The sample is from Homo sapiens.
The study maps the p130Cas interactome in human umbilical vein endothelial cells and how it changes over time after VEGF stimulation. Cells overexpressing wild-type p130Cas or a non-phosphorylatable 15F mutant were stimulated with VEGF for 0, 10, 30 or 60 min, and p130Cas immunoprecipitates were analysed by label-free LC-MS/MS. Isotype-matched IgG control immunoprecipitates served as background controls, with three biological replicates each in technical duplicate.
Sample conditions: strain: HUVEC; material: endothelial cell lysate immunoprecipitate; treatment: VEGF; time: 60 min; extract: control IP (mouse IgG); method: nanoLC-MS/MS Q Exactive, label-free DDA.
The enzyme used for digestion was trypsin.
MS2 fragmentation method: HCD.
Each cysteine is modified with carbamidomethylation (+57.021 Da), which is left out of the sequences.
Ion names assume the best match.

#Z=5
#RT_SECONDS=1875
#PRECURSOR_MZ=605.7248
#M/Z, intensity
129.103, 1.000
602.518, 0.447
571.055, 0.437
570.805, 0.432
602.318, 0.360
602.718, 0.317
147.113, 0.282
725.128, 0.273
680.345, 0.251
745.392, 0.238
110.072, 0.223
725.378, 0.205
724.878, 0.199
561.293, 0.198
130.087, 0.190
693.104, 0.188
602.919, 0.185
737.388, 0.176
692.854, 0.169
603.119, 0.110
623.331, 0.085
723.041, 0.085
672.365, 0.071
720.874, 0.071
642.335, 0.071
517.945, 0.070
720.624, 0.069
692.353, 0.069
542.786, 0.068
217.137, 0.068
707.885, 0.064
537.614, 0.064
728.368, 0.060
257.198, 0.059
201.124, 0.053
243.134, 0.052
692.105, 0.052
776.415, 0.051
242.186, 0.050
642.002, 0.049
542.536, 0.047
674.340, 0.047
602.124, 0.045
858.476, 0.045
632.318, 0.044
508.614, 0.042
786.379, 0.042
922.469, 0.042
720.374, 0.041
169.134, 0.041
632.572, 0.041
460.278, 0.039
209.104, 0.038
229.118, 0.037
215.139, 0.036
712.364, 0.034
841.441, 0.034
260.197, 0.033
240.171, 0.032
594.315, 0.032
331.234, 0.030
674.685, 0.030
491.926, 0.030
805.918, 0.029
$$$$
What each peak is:
147.113 y1 +K
260.197 y2 +I
331.234 y3 +A
460.278 y4 +E
623.331 y11++
737.388 y13++ +ID
491.926 y13+++
805.918 y14++ +H
537.614 y14+++
841.441 y15++ +A
561.293 y15+++
642.002 y17+++ +LE
680.345 y18+++ +D
723.041 y19+++ +K
257.198 b2 +KK
129.103 b2++
745.392 b6
858.476 b7 +L
672.365 b11++
707.885 b12++ +A
776.415 b13++ +H
517.945 b13+++
922.469 b24+++
130.087 y1-NH3
242.186 y2-H2O
570.805 y10-H2O++
240.171 b2-NH3
728.368 b6-NH3
542.786 b9-NH3++
602.124 prec-H2O^5
602.318 prec-NH3^5
201.124 DL-CO internal
209.104 AH internal
215.139 LE-CO internal
229.118 DL internal
243.134 LE internal
110.072 immonium H
602.518 prec-NH3^5 isotope
602.718 prec-NH3^5 2nd isotope
602.919 prec-NH3^5 3rd isotope
642.335 y17+++ isotope
Peptide: KKLEMDLKDLEAHIDSANKNRDEAIK [0.99]
PTMs: none
Calculated mass: 3023.5710 Da
Explained intensity: 71%
Cleavages seen: 13 of 25
Organism: Homo sapiens
Neutral mass: 3023.588 Da